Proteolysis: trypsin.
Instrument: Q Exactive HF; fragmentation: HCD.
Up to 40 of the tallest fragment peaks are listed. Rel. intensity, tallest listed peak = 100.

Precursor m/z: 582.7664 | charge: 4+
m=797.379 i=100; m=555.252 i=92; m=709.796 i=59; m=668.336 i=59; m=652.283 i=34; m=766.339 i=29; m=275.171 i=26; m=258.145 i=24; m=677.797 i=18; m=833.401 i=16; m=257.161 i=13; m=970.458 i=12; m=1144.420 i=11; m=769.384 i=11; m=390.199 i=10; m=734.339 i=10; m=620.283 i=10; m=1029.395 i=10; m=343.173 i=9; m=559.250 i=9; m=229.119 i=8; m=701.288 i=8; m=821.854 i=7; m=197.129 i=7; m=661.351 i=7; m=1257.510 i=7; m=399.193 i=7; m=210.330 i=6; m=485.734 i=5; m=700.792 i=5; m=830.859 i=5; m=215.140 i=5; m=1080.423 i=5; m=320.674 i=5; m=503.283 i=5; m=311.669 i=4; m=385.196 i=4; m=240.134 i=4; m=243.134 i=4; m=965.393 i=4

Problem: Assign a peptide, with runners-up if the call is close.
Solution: DRAPDLEIDGEM[Oxidation]HGDSALDQK - confident, 99%

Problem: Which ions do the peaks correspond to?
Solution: b(7) at 797.38 | b(5) at 555.25 | y(13)²⁺ at 709.80 | b(6) at 668.34 | y(12)²⁺ at 652.28 | y(14)²⁺ at 766.34 | y(2) at 275.17 | y(2)-NH3 at 258.15 | y(13)-CH4SO²⁺ at 677.80 | y(8) at 833.40 | y(2)-H2O at 257.16 | y(9) at 970.46 | a(7) at 769.38 | y(3) at 390.20 | y(14)-CH4SO²⁺ at 734.34 | y(12)-CH4SO²⁺ at 620.28 | b(3) at 343.17 | y(10)²⁺ at 559.25 | DL internal at 229.12 | y(13)-NH3²⁺ at 701.29 | y(15)-H2O²⁺ at 821.85 | y(6) at 661.35 | b(7)²⁺ at 399.19 | y(9)²⁺ at 485.73 | y(13)-H2O²⁺ at 700.79 | y(15)²⁺ at 830.86 | LE-CO internal at 215.14 | y(4) at 503.28 | LE internal at 243.13

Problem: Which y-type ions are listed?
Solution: y2, y3, y4, y6, y8, y9, y10, y12, y13, y14 and y15.